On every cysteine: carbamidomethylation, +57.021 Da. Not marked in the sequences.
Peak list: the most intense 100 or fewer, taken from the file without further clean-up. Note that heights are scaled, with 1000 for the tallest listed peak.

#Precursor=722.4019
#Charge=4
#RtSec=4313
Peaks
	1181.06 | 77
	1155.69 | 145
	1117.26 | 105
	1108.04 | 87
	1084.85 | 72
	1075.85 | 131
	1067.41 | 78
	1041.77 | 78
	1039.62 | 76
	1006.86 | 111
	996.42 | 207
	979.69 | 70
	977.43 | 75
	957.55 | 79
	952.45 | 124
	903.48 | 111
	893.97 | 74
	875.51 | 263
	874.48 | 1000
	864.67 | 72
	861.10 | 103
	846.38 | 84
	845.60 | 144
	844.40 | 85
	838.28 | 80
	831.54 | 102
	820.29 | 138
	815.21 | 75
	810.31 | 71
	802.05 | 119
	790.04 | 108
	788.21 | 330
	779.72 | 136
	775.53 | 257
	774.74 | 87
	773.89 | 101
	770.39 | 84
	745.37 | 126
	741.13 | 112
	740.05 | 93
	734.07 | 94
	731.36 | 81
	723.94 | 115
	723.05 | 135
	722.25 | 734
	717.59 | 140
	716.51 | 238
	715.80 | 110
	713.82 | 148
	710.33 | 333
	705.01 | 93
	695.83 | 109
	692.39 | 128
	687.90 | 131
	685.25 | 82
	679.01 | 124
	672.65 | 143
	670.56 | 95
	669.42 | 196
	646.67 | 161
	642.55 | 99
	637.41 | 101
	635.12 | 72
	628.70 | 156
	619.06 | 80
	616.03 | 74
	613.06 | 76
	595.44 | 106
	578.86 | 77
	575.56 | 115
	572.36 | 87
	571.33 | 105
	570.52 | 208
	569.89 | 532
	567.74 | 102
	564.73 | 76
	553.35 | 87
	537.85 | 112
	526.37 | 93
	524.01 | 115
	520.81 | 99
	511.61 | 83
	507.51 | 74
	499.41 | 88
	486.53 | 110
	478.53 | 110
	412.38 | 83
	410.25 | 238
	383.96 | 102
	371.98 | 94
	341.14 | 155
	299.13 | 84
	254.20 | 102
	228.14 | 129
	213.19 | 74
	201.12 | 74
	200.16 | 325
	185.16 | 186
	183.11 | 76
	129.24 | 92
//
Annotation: 200.16 -> a2 | 228.14 -> b2 | 341.14 -> b3 | 412.38 -> b4 | 526.37 -> b5 | 635.12 -> y18 3+ | 695.83 -> y13 2+ | 745.37 -> y14 2+ | 788.21 -> y22 3+ | 802.05 -> y15 2+ | 952.45 -> y18 2+ | 979.69 -> y9 | 1075.85 -> y20 2+ | 1181.06 -> y22 2+
Leading candidate: NIIANPNCSTAQLVVALKPLHEAATIK (confidence 0.90)
Molecular formula: C127H216N36O38S | Calculated monoisotopic mass: 2885.5797 Da | Precursor mass error: -0.4 ppm | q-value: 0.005 | Precursor neutral mass: 2885.578 Da

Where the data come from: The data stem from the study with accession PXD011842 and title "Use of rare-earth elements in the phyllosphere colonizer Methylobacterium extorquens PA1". The sample was prepared from Methylorubrum extorquens PA1. Sample details: strain: PA1; material: bacterial cells; setting: in planta (Arabidopsis thaliana phyllosphere). Proteins were proteolysed with trypsin. Spectra were recorded on Orbitrap Fusion using HCD fragmentation. Expect fragment mass errors of up to 0.5 m/z.